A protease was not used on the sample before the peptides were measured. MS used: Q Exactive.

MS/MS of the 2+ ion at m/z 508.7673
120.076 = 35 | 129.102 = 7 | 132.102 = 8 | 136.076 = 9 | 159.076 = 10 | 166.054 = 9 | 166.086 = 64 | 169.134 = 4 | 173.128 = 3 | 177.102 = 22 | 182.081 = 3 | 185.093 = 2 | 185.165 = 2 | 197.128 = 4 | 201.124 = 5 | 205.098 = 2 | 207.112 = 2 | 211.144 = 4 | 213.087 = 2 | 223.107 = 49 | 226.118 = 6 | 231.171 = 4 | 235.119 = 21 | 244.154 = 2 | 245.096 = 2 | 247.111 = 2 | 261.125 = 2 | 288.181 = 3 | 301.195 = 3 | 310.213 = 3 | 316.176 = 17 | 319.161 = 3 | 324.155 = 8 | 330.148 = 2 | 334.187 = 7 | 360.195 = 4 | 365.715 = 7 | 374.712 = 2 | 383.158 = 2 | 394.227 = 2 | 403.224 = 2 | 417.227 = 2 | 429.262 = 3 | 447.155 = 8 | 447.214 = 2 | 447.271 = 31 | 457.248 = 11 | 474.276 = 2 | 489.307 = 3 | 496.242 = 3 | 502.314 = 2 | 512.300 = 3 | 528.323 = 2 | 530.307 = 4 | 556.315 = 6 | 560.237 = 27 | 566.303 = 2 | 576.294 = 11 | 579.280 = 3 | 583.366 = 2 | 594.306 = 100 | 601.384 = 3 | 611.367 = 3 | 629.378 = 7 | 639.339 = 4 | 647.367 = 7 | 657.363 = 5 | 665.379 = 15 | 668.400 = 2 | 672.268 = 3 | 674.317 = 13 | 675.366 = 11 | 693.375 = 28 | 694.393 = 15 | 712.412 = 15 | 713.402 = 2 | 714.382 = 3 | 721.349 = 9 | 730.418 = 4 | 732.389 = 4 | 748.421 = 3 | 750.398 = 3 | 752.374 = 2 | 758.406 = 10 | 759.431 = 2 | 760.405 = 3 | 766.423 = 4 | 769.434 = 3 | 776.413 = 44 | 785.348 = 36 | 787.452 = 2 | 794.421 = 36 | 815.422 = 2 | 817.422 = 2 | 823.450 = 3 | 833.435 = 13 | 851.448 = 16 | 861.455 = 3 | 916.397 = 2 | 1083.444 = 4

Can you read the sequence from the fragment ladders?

The neutral mass is 1015.520 Da for the 2+ precursor at m/z 508.7673.

Reading the y ions from the C-terminus, with water plus a proton (19.018) as the start:
y1 166.086: +147.068 = F
y2 223.107: +57.021 = G
y3 324.155: +101.048 = T
Delta mass, final y ion to intact peptide (MH+): 692.37 = a stretch that the mass alone does not identify

b series | from N-terminus | start H+ (1.007):
b2 235.119: +234.112 = a gap consistent with A + Y, or F + S, or H + P
b3 334.187: +99.068 = V
b4 447.271: +113.084 = L/I
b5 594.306: +147.035 = M(+15.99)
b6 693.375: +99.069 = V
b7 794.421: +101.046 = T
b8 851.448: +57.027 = G
Difference between MH+ less water and the last b ion: 147.07 = F

Partial sequence: [gap 234.112]VLM[+15.9949]VTGF. I and L are not distinguished.

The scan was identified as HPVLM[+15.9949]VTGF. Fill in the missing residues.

Gap 234.112 -> HP (234.112)
The peptide's calculated mass is 1015.516 Da.

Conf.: confident
Annotation: b5 (594.306); y1 (166.086); y2 (223.107); b7-H2O (776.413); b7 (794.421); b4 (447.271); b6 (693.375); b2 (235.119); b3-H2O (316.176); b8 (851.448); a6 (665.379); b8-H2O (833.435); b5-H2O (576.294); int(PVLM[+15.9949]) (457.248); b6-H2O (675.366); int(TG) (159.076); y3 (324.155); b3 (334.187); b6-CH4SO (629.378); int(PVLM[+15.9949]V) (556.315); int(PVLM[+15.9949]VT) (657.363); int(VT) (201.124); a7 (766.423); b5-CH4SO (530.307); int(PV) (197.128); int(PV-CO) (169.134); int(VLM[+15.9949]) (360.195); b4-H2O (429.262); int(PVL) (310.213); a8 (823.450); y8-H2O (861.455); int(VT-CO) (173.128); y2-H2O (205.098); int(M[+15.9949]V) (247.111); int(LM[+15.9949]) (261.125)